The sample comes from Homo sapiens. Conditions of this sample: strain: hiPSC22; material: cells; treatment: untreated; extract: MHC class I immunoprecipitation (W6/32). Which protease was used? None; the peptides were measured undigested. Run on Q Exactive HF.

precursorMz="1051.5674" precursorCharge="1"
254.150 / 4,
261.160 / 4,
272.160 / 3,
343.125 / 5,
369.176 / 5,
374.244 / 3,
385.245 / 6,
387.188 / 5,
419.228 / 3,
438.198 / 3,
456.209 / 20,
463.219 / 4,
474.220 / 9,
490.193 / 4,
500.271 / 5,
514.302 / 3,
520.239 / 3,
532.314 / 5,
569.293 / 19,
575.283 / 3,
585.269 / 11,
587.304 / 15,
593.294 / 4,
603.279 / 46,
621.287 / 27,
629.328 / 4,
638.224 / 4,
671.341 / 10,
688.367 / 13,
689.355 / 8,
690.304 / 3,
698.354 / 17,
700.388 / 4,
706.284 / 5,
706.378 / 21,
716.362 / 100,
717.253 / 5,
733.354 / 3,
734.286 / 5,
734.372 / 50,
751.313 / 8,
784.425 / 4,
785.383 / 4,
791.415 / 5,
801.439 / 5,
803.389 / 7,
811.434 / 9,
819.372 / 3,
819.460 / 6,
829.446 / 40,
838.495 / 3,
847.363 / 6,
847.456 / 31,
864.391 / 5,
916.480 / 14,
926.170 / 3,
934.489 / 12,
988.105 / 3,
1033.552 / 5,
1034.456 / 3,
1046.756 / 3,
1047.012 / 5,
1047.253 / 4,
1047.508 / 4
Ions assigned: 387.19: b4; 474.22: b5; 621.29: b6; 734.37: b7; 847.46: b8; 934.49: b9; 456.21: b5-H2O; 603.28: b6-H2O; 716.36: b7-H2O; 829.45: b8-H2O; 916.48: b9-H2O; 593.29: a6; 706.38: a7; 819.46: a8; 1033.55: prec-H2O; 261.16: internal FL; 374.24: internal FLL
Candidate peptides:
1) GDITSFLLSV, 60%
2) FLSDGTIISV, 30%
More than one sequence is compatible with the scan.
Measured neutral mass: 1050.560 Da